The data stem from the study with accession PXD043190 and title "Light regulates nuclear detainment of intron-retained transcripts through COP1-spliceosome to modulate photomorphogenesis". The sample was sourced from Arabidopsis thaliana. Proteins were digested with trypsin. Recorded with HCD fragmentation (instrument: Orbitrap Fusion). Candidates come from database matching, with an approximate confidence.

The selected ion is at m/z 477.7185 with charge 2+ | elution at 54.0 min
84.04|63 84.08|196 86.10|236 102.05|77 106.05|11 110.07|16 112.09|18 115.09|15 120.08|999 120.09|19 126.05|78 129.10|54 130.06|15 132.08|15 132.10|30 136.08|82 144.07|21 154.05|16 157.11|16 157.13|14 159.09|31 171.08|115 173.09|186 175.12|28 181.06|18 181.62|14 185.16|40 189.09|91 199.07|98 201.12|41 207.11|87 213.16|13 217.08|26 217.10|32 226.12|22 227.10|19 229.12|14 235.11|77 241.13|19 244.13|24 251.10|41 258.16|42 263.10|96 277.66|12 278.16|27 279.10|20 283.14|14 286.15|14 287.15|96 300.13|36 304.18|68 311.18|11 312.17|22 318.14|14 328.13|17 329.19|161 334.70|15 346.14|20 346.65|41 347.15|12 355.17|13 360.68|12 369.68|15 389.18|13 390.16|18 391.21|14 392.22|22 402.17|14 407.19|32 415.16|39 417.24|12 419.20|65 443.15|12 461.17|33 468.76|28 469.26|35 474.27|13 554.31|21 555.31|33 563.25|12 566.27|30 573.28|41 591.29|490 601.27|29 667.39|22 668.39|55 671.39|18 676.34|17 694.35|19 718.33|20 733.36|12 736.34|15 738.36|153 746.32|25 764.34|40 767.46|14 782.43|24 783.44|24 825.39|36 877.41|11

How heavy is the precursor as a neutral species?
First m/z − 1.00728, then × 2: 953.422 Da.

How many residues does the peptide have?
8 residues long.

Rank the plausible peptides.
  ESFDFRPG, confident

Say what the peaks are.
84.04 (imm E-H2O); 102.05 (a1); 112.09 (imm R-NH3); 120.08 (imm F); 173.09 (y2); 189.09 (a2); 199.07 (b2-H2O); 207.11 (int. SF-CO); 217.08 (b2); 217.10 (int. SF-H2O); 235.11 (int. SF); 263.10 (int. FD); 304.18 (int. FR); 311.18 (y3-H2O); 312.17 (y3-NH3); 329.19 (y3); 346.14 (b3-H2O); 360.68 (y6-H2O++); 369.68 (y6++); 419.20 (int. DFR); 461.17 (b4-H2O); 566.27 (int. FDFR); 573.28 (y5-H2O); 591.29 (y5); 738.36 (y6); 764.34 (b6-H2O); 825.39 (y7)

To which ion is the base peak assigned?
Ion: imm F. m/z: 120.08. Corresponds to the immonium ion of phenylalanine.